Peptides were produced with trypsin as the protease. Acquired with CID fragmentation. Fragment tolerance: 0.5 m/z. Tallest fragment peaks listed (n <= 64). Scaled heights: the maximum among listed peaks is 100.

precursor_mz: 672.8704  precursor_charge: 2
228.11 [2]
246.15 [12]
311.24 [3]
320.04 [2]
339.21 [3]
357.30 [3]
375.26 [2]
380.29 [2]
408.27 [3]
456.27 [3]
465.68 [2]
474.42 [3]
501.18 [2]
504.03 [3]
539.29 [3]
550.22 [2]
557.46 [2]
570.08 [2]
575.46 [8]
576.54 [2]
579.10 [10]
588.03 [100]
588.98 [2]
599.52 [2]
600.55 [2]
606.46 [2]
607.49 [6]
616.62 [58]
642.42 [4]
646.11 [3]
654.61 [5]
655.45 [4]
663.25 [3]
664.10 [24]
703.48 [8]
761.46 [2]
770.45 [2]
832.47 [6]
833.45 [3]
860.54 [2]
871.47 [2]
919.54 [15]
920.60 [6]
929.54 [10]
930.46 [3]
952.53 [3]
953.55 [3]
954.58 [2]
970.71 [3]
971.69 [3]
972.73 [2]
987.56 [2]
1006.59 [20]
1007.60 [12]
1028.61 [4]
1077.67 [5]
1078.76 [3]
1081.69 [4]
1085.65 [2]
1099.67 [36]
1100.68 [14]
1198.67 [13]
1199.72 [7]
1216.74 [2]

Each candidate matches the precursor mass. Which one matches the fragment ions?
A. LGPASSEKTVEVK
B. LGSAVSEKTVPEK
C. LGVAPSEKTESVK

Candidate A: LGPASSEKTVEVK. Series b and y, matched ions: 22 for A, 5 for B and 8 for C.

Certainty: confident
Labelled peaks:
246.15 y2
311.24 a4
339.21 b4
357.30 y3-H2O
375.26 y3
408.27 b5-H2O
456.27 y4-H2O
474.42 y4
539.29 y10^2+
575.46 y5
576.54 y5 M+1
579.10 y11-H2O^2+
588.03 y11^2+
616.62 y12^2+
642.42 b7
664.10 p-H2O^2+
703.48 y6
770.45 b8
832.47 y7
833.45 y7 M+1
871.47 b9
919.54 y8
920.60 y8 M+1
952.53 b10-H2O
953.55 b10-NH3
954.58 b10-NH3 M+1
970.71 b10
1006.59 y9
1007.60 y9 M+1
1077.67 y10
1078.76 y10 M+1
1081.69 b11-H2O
1099.67 b11
1100.68 b11 M+1
1198.67 b12
1199.72 b12 M+1